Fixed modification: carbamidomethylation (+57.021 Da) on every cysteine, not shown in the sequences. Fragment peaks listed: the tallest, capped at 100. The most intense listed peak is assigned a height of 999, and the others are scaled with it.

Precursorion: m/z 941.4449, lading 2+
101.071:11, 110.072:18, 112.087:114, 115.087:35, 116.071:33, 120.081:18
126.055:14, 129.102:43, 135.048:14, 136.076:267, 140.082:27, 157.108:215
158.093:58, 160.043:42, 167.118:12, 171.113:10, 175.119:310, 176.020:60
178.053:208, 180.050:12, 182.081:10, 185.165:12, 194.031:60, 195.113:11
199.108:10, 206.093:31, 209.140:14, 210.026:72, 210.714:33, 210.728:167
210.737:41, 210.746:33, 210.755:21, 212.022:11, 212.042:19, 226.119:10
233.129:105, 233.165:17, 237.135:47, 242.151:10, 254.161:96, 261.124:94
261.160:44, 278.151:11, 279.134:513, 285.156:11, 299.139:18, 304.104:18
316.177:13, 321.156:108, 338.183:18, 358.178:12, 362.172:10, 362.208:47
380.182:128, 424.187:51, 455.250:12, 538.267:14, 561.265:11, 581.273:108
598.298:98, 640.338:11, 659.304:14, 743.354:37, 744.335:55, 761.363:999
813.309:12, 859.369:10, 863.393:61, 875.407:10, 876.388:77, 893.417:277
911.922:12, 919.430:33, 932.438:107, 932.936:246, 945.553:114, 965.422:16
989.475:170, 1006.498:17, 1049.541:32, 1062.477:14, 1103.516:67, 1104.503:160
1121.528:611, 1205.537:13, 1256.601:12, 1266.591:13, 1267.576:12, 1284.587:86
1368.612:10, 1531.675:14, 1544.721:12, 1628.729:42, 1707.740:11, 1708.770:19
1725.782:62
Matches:
#1 RPPYYTDLDYPYYR - 0.99
Theoretical neutral mass: 1880.8733 Da
Matched intensity: 68%
Observed mass: 1880.875 Da
Residues the ladder does not order: Y5-T6, P11-Y12
What each peak is:
- 112.087: R-NH3 immonium
- 136.076: Y immonium
- 157.108: y1-H2O
- 158.093: y1-NH3
- 167.118: int PP-CO
- 175.119: y1
- 195.113: int PP
- 233.129: int PY-CO
- 237.135: b2-NH3
- 254.161: b2
- 261.124: int PY
- 321.156: y2-NH3
- 338.183: y2
- 358.178: int PPY
- 424.187: int PYY
- 561.265: b9++
- 581.273: y4-NH3
- 598.298: y4
- 744.335: y5-NH3
- 761.363: y5
- 859.369: y6-NH3
- 863.393: y13++
- 875.407: b7-H2O
- 876.388: y6
- 893.417: b7
- 932.438: precursor-H2O++
- 932.936: precursor-NH3++
- 989.475: y7
- 1006.498: b8
- 1103.516: b9-H2O
- 1104.503: y8
- 1121.528: b9
- 1256.601: a10
- 1266.591: b10-H2O
- 1267.576: b10-NH3
- 1284.587: b10
- 1368.612: y10
- 1531.675: y11
- 1544.721: b12
- 1628.729: y12
- 1708.770: y13-NH3
- 1725.782: y13

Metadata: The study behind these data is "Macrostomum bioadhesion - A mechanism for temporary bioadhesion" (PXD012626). Sample source (organism): Macrostomum lignano. The sample: strain: DV1; material: tail tissue; extract: deglycosylated. Enzymatic digestion was performed using trypsin. How were the spectra acquired? On Q Exactive, using HCD.